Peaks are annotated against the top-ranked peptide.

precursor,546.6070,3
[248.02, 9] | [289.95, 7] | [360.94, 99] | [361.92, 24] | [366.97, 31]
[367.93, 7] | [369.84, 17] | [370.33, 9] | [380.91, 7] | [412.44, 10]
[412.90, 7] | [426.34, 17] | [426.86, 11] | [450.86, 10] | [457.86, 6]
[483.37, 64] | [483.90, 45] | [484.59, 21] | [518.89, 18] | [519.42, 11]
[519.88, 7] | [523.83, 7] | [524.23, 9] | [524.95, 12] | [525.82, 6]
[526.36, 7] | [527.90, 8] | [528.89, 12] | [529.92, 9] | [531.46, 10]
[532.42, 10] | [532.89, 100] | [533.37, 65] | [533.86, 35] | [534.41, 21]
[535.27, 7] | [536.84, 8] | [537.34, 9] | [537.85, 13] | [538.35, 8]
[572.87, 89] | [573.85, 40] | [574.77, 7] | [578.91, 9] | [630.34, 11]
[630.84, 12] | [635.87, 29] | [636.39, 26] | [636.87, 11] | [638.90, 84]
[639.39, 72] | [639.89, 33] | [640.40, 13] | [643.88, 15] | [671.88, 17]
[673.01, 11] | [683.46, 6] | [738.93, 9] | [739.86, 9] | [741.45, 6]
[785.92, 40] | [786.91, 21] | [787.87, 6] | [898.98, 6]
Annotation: y2+ at 360.94, y4+ at 572.87, y5+ at 671.88, y6+ at 785.92, y7+ at 898.98, y10++ at 635.87, b1+ at 366.97, b3+ at 578.91, b3++ at 289.95, b4+ at 738.93, b4++ at 369.84, b5++ at 426.34, b6++ at 483.37, b7++ at 532.89, b9++ at 638.90, y3-H2O+ at 457.86, y2+ iso1 at 361.92, b1+ iso1 at 367.93, y4+ iso1 at 573.85, y6+ iso1 at 786.91
Putative IDs: {"[+229.1629]-HPDC[+57.0215]INVPDWR": "fairly confident"}
Modifications: a TMT 6/10/11-plex tag on the N-terminus and carbamidomethylation on C4
Elemental formula: C69[13C]4H109N20[15N]O20S
Monoisotopic mass: 1636.7983 Da
Precursor mass error: +0.5 ppm
Bond coverage: 7 of 10
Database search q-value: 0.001
Order not fixed by the main ion series: P2-D3, P8-D9, W10-R11

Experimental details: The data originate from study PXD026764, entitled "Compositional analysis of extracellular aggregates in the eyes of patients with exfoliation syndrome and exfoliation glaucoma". The sample was taken from Homo sapiens. Sample details: material: lens capsule; fraction: 21% acetonitrile elution step. Protease: trypsin. The spectra come from Orbitrap Fusion, and fragmentation was by CID. Low-resolution MS/MS; allow 0.5 m/z on fragment masses.